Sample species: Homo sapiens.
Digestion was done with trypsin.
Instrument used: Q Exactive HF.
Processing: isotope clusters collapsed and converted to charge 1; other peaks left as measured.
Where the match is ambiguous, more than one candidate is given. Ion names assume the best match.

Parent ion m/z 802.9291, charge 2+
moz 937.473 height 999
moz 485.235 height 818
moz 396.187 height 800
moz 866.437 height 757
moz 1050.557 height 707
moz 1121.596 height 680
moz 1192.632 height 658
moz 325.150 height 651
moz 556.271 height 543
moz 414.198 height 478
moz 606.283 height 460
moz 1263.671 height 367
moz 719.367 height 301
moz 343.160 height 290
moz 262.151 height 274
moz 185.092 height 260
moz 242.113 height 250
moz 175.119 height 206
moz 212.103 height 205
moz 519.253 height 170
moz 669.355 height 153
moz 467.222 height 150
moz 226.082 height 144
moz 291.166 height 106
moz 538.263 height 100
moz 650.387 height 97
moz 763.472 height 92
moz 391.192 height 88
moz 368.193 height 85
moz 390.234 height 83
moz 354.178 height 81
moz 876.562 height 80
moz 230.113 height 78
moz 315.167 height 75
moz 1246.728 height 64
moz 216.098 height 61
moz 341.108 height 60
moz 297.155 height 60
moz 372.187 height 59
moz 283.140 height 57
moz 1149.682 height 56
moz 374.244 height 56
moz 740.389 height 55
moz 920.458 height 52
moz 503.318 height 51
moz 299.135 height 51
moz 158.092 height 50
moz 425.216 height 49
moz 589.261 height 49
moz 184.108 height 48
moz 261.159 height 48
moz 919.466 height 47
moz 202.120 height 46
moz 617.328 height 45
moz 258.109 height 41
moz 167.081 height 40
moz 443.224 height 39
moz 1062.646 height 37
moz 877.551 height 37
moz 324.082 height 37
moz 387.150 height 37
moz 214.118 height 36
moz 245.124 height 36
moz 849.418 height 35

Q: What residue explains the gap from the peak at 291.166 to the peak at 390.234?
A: Between the peaks lies a gap of 99.068, matching valine (V), for which the residue mass is 99.068.

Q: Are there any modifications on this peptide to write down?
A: No.

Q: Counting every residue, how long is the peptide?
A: Number of residues: 15.

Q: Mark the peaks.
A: y3 +GSK at 291.166, y4 +V at 390.234, y5 +L at 503.318, y6 +F at 650.387, y7 +L at 763.472, y8 +L at 876.562, y10 +SV at 1062.646, y11 +S at 1149.682, y12 +P at 1246.728, b2-H2O at 226.082, b3-H2O at 341.108, b9-H2O at 937.473, a2 at 216.098

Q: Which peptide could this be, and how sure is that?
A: ENDPSSVLLFLVGSK
Assignment confidence: 0.99
Alternative assignments: none

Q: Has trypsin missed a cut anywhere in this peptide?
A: Count: 0.